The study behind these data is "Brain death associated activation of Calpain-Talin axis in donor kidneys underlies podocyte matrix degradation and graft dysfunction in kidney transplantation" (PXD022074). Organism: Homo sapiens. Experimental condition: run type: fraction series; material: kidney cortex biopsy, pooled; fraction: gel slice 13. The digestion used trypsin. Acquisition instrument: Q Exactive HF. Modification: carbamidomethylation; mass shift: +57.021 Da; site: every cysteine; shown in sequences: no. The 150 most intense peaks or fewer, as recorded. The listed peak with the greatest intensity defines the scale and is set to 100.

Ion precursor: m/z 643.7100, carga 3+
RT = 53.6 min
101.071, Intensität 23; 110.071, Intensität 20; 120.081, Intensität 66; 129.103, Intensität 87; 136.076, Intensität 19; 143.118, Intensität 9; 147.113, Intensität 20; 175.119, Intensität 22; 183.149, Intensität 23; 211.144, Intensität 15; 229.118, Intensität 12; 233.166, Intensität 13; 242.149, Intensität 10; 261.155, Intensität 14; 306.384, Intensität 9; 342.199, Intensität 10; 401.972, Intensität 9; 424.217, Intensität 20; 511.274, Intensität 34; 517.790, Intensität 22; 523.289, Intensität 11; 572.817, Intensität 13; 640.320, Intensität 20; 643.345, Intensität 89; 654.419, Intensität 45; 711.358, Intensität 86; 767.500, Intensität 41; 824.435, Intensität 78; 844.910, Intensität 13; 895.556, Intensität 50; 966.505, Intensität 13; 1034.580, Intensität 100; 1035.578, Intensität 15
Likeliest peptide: KALIEVLQPLIAEHQAR
How sure: high
Monoisotopic mass: 1928.1207 Da | Backbone bonds with an ion: 8 of 16 | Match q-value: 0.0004 | Observed mass: 1928.108 Da
Identified fragments:
101.071 imm Q
110.071 imm H
175.119 y1
183.149 PL-CO internal
211.144 PL internal
229.118 EV internal
242.149 LQ internal
511.274 y4
517.790 y9²⁺
572.817 y10-H2O²⁺
640.320 y5
654.419 b6
711.358 y6
767.500 b7
824.435 y7
895.556 b8
1034.580 y9
1035.578 y9 M+1